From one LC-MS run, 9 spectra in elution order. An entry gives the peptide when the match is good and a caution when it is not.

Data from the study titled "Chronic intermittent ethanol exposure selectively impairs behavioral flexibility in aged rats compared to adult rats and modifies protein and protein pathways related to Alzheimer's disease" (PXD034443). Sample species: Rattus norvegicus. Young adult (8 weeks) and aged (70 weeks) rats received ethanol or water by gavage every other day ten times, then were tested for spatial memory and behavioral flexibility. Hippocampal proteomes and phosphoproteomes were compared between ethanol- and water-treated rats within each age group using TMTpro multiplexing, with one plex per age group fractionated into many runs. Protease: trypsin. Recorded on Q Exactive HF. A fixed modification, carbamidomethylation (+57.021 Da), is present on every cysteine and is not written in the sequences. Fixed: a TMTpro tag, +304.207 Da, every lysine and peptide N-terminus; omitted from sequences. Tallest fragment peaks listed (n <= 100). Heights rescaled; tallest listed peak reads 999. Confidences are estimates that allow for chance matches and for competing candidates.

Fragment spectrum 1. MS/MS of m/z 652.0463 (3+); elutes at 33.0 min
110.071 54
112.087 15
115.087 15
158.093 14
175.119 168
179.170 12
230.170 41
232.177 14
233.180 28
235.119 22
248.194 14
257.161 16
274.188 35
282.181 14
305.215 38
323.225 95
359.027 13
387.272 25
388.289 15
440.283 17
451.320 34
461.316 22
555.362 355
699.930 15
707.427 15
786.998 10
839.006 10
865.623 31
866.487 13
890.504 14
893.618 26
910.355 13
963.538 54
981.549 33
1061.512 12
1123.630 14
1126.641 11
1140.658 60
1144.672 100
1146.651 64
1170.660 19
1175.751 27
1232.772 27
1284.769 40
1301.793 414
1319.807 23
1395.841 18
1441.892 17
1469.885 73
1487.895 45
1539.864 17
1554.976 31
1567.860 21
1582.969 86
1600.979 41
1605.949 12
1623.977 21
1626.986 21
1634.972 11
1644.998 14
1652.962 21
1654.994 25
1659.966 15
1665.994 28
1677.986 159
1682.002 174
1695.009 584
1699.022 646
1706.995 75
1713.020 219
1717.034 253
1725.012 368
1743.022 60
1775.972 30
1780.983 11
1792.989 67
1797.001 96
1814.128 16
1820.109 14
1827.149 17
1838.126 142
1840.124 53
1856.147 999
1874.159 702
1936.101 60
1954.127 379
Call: RKPGAGGS[+79.9663]PALVR, probability 0.99
Matched peaks: R-NH3 immonium = 112.09; y1-NH3 = 158.09; y1 = 175.12; y2-NH3 = 257.16; y2 = 274.19; internal PAL = 282.18; intact tag = 305.22; y3 = 387.27; b1 = 461.32; y5 = 555.36; b9-H3PO4 2+ = 699.93; a2 = 865.62; y10-H3PO4 = 866.49; b12 2+ = 890.50; b2 = 893.62; y11-H3PO4 = 963.54; y11 = 1061.51; b6 = 1175.75; b7 = 1232.77; b8-H3PO4 = 1301.79; y12-H3PO4 = 1395.84; b10-H3PO4 = 1469.89; a10 = 1539.86; b10 = 1567.86; b11-H3PO4 = 1582.97; prec = 1954.13

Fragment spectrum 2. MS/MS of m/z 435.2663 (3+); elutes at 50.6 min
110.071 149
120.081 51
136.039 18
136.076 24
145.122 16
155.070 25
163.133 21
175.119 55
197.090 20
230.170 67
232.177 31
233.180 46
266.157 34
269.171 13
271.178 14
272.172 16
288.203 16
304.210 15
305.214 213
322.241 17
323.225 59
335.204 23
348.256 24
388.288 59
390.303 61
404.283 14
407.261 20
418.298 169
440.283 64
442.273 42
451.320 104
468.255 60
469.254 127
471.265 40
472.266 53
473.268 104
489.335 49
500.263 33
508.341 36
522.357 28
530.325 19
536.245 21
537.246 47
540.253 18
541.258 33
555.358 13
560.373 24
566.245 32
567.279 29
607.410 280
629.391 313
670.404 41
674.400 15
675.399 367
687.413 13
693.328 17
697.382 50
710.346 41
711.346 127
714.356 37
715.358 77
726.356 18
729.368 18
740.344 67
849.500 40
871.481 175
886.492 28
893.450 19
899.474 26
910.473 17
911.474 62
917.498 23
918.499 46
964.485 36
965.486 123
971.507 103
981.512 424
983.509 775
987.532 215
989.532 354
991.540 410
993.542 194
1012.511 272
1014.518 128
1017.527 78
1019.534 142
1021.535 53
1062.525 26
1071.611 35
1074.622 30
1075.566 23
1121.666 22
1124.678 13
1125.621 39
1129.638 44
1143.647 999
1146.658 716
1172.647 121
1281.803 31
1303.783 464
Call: LAADVGK + a sodium ion in place of a proton (+21.982 Da) (site open), probability 0.40; or anything else, probability 0.60
Matched peaks: y3 2+ = 304.21; intact tag = 305.21; a1 = 390.30; b1 = 418.30; y1 = 451.32; b2 = 489.34; y2 = 508.34; b3 = 560.37; y3 = 607.41; b4 = 697.38; y6 = 886.49; prec = 1303.78

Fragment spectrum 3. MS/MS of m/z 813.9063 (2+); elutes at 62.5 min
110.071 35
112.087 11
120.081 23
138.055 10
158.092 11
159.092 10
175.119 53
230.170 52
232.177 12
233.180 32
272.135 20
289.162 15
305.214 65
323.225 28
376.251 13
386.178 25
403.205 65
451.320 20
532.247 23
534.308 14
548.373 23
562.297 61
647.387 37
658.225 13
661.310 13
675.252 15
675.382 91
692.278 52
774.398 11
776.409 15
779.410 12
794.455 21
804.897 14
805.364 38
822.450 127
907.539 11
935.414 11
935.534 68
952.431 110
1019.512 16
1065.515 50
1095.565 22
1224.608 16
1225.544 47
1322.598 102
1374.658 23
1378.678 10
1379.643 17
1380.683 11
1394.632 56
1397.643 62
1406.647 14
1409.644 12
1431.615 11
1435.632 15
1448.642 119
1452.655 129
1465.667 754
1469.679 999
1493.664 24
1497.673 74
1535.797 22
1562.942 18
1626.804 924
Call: PCIFICENNR, probability 0.99
Matched peaks: R-NH3 immonium = 112.09; F immonium = 120.08; y1-NH3 = 158.09; y1 = 175.12; y2-NH3 = 272.14; y2 = 289.16; intact tag = 305.21; y3-NH3 = 386.18; y3 = 403.21; y4 = 532.25; a2 = 534.31; b2 = 562.30; a3 = 647.39; y5-NH3 = 675.25; b3 = 675.38; y5 = 692.28; a4 = 794.46; prec-H2O 2+ = 804.90; y6 = 805.36; b4 = 822.45; a5 = 907.54; b5 = 935.53; y7 = 952.43; y8 = 1065.52; b6 = 1095.57; b7 = 1224.61; y9 = 1225.54; prec = 1626.80

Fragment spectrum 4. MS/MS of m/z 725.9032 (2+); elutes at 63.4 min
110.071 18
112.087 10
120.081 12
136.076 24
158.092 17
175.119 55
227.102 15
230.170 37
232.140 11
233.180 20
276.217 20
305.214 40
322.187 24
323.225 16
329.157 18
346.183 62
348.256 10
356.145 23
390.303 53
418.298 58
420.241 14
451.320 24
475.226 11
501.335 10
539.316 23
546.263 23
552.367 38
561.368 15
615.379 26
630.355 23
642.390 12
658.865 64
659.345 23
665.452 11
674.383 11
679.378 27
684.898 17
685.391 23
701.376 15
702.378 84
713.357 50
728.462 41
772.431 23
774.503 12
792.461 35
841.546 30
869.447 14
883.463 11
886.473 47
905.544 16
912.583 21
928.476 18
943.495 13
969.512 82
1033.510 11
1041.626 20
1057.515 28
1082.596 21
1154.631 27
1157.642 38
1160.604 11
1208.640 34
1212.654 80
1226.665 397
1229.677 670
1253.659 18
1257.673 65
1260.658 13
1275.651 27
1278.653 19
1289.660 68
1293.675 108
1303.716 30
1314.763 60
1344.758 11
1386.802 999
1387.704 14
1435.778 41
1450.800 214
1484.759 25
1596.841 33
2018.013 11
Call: LM[+15.9949]NLLAENGR, probability 0.90
Matched peaks: R-NH3 immonium = 112.09; y1-NH3 = 158.09; y1 = 175.12; y2 = 232.14; intact tag = 305.21; y3-NH3 = 329.16; y3 = 346.18; a1 = 390.30; b1 = 418.30; y4 = 475.23; b2-CH4SO = 501.34; y5 = 546.26; b3-CH4SO = 615.38; y6 = 659.35; b3 = 679.38; b4-CH4SO = 728.46; y7 = 772.43; b4 = 792.46; b5-CH4SO = 841.55; y8-NH3 = 869.45; y8 = 886.47; b5 = 905.54; b6-CH4SO = 912.58; y9-CH4SO = 969.51; y9 = 1033.51; b7-CH4SO = 1041.63; prec = 1450.80

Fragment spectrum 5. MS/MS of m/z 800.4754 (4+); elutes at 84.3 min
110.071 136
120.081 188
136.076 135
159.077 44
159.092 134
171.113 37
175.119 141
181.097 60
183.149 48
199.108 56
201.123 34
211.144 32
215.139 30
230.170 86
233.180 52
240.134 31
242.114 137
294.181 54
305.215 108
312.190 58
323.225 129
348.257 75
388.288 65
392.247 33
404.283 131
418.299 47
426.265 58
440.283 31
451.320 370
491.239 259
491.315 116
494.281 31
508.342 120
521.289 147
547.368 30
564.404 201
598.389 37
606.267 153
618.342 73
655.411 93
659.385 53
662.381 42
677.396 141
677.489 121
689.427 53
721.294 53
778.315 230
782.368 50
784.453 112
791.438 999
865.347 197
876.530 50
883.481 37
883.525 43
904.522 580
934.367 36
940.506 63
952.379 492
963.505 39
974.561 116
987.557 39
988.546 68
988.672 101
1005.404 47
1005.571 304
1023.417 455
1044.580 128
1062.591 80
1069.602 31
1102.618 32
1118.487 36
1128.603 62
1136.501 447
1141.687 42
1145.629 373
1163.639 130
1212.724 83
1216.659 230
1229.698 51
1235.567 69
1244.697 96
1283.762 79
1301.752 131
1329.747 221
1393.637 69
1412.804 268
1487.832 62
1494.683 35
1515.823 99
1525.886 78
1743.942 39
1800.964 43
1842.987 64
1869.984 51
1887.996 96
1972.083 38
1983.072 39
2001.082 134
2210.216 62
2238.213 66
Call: SEPPPAGPSEKN[+0.9840]SIPIPTIIIK, probability 0.95
Matched peaks: intact tag = 305.22; b1 = 392.25; y1 = 451.32; b2 = 521.29; y2 = 564.40; b3 = 618.34; y3 = 677.49; b6 = 883.48; b7 = 940.51; y6 = 988.67; b17-H2O 2+ = 1145.63; b12 = 1800.96; b13-H2O = 1869.98; b13 = 1888.00; b14-H2O = 1983.07; b14 = 2001.08

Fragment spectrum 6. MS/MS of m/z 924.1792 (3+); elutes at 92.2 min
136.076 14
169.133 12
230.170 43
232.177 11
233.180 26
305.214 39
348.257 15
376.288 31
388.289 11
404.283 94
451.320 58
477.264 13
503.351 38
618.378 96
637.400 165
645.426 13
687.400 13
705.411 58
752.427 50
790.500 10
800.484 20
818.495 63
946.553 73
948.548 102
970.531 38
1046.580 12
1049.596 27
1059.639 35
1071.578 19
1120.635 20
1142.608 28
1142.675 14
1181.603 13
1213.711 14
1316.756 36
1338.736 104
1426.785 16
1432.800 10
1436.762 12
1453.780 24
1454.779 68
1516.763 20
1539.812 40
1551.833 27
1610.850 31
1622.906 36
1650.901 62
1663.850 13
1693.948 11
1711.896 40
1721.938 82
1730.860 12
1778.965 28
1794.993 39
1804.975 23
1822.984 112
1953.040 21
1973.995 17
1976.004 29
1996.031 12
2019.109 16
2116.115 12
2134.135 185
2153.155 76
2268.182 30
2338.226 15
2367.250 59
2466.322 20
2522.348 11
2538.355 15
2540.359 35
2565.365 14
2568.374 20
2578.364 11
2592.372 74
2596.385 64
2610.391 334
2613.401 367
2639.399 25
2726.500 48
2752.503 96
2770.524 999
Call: no peptide assigned

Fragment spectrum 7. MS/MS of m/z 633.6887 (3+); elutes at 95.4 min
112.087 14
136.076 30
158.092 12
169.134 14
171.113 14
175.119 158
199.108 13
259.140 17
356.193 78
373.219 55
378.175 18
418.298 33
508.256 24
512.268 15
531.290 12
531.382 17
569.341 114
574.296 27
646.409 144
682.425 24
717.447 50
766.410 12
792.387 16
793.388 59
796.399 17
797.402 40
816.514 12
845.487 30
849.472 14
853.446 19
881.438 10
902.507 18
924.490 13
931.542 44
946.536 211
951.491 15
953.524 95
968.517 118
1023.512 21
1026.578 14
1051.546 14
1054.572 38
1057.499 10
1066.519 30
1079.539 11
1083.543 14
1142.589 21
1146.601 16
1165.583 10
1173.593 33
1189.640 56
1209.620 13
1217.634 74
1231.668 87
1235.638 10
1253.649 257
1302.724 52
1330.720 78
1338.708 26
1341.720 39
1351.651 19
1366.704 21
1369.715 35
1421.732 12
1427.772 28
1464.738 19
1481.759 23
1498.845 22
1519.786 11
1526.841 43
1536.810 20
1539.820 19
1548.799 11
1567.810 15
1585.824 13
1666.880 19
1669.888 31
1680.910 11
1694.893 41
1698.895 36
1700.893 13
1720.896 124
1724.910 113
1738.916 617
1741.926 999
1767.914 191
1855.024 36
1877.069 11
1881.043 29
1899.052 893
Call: LLDAVDTYIPVPTR, carrying a sodium ion in place of a proton (+21.982 Da) at an undetermined site, probability 0.90
Matched peaks: R-NH3 immonium = 112.09; Y immonium = 136.08; y1-NH3 = 158.09; y1 = 175.12; y2-NH3 = 259.14; y3-NH3 = 356.19; y3 = 373.22; b1 = 418.30; b2 = 531.38; y5 = 569.34; b3 = 646.41; y6 = 682.43; b4 = 717.45; b5 = 816.51; y7 = 845.49; y8 = 946.54; b6 = 953.52; a7 = 1026.58; b7 = 1054.57; y9-NH3 = 1066.52; y9 = 1083.54; y10-NH3 = 1165.58; a8 = 1189.64; b8 = 1217.63; y11-H2O = 1235.64; y11 = 1253.65; a9 = 1302.72; b9 = 1330.72; y12-NH3 = 1351.65; b10 = 1427.77; y13-NH3 = 1464.74; y13 = 1481.76; a11 = 1498.85; b11 = 1526.84; prec = 1899.05

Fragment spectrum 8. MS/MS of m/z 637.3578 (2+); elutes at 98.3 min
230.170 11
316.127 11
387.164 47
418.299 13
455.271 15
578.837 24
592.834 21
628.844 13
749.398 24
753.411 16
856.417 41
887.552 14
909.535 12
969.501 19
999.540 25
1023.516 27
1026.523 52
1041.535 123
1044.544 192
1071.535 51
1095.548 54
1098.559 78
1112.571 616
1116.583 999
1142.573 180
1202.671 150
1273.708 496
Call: LGLGLEFQA + a sodium ion in place of a proton (+21.982 Da) (site open), probability 0.40; or anything else, probability 0.60
Matched peaks: b1 = 418.30; prec-NH3 2+ = 628.84; y8 = 856.42; b6 = 909.54; prec = 1273.71

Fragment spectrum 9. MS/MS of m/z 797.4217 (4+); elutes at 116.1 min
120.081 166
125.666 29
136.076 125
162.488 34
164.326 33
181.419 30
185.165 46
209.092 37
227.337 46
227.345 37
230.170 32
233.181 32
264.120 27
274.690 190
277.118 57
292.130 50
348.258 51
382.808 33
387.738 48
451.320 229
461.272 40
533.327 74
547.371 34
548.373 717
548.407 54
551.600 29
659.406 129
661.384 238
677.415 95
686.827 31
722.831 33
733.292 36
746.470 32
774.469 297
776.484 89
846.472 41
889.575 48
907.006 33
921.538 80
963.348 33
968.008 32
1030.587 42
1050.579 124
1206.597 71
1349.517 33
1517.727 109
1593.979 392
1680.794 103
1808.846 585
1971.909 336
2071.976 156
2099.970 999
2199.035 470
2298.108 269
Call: LDQLFEMADQYQYQVVLVEPK with a sodium ion in place of a proton (+21.982 Da); the site is not settled, probability 0.90
Matched peaks: F immonium = 120.08; Y immonium = 136.08; y2 2+ = 274.69; internal FE = 277.12; internal QY = 292.13; y1 = 451.32; b2 = 533.33; y2 = 548.37; y3-H2O = 659.41; b3 = 661.38; y3 = 677.42; a4 = 746.47; b4 = 774.47; y4 = 776.48; y5 = 889.58; b5 = 921.54; y13 2+ = 968.01; b6 = 1050.58; b10 = 1517.73; b11 = 1680.79; b12 = 1808.85; b13 = 1971.91; a14 = 2071.98; b14 = 2099.97; b15 = 2199.04; b16 = 2298.11